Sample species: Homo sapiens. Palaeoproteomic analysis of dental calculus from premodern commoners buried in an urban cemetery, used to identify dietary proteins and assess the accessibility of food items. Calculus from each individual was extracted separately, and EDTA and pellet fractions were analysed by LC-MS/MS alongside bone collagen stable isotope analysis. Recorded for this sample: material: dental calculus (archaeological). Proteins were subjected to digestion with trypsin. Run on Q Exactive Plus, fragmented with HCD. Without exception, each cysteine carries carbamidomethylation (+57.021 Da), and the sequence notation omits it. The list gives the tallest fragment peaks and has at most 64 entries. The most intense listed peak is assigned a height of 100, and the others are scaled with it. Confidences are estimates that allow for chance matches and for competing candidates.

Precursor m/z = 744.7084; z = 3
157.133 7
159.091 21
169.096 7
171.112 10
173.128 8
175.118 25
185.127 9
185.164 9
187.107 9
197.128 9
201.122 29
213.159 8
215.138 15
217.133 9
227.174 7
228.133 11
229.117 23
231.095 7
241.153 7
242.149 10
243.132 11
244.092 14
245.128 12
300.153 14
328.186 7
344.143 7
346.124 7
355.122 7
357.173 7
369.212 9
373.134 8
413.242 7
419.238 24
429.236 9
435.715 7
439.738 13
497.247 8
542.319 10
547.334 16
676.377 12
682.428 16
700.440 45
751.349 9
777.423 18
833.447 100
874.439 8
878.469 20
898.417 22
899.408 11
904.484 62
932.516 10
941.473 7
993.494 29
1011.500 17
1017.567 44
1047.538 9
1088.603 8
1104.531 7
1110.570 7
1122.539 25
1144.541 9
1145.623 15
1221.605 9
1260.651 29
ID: GIWEHQFLVQ(deam)N(deam)TTEKPFR
Confidence in the match: firm, 99%
Modifications: deamidation on Q10 and deamidation on N11; Elemental formula: C103H150N26O30; Error: +1.0 ppm; Share of listed intensity explained: 31%; Bonds covered: 12 of 17; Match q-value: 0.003; Protein: Serpin B10 (SERPINB10, P48595); Species: Homo sapiens; Stretches of unproven order: G1-I2, W3-Q6, P16-F17
Peak identities:
993.494 y8
1122.539 y9
175.118 y1
419.238 y3
898.417 b7
159.091 imm. W
878.469 y7
777.423 y6
1011.500 b8
547.334 y4
439.738 y7^2+
676.377 y5
171.112 b2
751.349 b6
1221.605 y10
497.247 y8^2+
344.143 internal VQ(deam)N(deam)
1110.570 b9
346.124 internal Q(deam)N(deam)T
1104.531 y9-H2O